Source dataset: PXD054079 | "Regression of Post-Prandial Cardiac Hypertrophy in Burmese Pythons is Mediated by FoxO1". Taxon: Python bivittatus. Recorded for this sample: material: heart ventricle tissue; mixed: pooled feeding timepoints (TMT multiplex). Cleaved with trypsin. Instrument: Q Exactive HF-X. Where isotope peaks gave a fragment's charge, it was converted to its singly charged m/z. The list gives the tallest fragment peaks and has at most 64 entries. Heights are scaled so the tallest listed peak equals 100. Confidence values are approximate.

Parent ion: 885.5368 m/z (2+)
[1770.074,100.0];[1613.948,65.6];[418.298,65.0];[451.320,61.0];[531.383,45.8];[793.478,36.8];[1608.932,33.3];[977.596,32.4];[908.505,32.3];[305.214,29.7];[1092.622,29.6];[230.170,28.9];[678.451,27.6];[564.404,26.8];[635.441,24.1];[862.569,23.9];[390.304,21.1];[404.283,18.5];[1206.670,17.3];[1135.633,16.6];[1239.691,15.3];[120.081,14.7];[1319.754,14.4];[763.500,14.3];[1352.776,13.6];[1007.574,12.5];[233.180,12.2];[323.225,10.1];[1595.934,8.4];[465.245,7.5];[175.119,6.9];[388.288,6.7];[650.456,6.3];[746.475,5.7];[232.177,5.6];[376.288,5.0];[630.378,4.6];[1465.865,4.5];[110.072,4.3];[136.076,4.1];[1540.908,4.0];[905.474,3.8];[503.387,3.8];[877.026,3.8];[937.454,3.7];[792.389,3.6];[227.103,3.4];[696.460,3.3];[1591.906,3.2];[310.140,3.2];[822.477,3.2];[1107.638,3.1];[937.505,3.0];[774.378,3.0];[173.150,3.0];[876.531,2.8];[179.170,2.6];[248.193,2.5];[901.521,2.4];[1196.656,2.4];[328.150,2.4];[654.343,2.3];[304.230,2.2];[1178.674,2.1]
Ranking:
  [TMTpro]-LLFN[Deamidated]DVQALK[TMTpro] 99%
Mods: a TMTpro tag on the N-terminus, deamidation on N4 and a TMTpro tag on K10
Monoisotopic mass: 1769.0584 Da
Precursor error: +0.4 ppm
Share of listed intensity explained: 71%
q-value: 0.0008
From protein: Plectin isoform X1 (LOC103048428, A0A9F3QTW4)
Protein's organism: Python bivittatus
Precursor neutral mass: 1769.059 Da
Stretches of unproven order: none
Labelled peaks: 1770.074 is precursor; 418.298 is b1; 451.320 is y1; 531.383 is b2; 793.478 is b4; 977.596 is y6; 908.505 is b5; 305.214 is cleaved tag; 1092.622 is y7; 678.451 is b3; 564.404 is y2; 635.441 is y3; 862.569 is y5; 390.304 is a1; 1206.670 is b8; 1135.633 is b7; 1239.691 is y8; 120.081 is Imm-F; 1319.754 is b9; 763.500 is y4; 1352.776 is y9; 1007.574 is b6; 650.456 is a3; 746.475 is y4-17; 503.387 is a2; 877.026 is precursor-17^2+; 1107.638 is a7; 876.531 is precursor-18^2+; 1178.674 is a8